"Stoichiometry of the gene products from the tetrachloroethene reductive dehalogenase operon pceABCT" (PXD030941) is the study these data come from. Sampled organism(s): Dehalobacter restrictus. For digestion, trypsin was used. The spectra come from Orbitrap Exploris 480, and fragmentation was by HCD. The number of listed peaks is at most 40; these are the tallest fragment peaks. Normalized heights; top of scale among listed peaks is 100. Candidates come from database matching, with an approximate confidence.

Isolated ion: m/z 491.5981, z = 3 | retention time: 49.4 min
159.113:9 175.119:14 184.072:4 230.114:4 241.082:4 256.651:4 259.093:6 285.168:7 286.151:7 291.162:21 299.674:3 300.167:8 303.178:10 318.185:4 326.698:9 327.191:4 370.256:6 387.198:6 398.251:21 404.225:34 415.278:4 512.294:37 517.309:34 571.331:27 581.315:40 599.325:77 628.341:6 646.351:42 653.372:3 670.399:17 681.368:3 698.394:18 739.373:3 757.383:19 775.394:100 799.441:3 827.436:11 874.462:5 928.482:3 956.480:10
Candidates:
#1 RAGINSVEELTQR [confident]
PTMs: none
Theoretical neutral mass: 1471.7743 Da
Error: -1.2 ppm
Protein match: DNA-directed RNA polymerase subunit alpha (rpoA, A0A857DEH5)
Residues: 268-280
Ions assigned:
159.113 9 ?
175.119 14 y1+
184.072 4 ?
230.114 4 int TQ
241.082 4 int EE-H2O
256.651 4 b5++
259.093 6 int EE
285.168 7 b3+
286.151 7 y2-NH3+
291.162 21 b6-H2O++
299.674 3 ?
300.167 8 b6++
303.178 10 y2+
318.185 4 ?
326.698 9 ?
327.191 4 ?
370.256 6 a4+
387.198 6 y3-NH3+
398.251 21 b4+
404.225 34 y3+
415.278 4 ?
512.294 37 b5+
517.309 34 y4+
571.331 27 a6+
581.315 40 b6-H2O+
599.325 77 b6+
628.341 6 y5-H2O+
646.351 42 y5+
653.372 3 ?
670.399 17 a7+
681.368 3 b7-NH3+
698.394 18 b7+
739.373 3 ?
757.383 19 y6-H2O+
775.394 100 y6+
799.441 3 a8+
827.436 11 b8+
874.462 5 y7+
928.482 3 a9+
956.480 10 b9+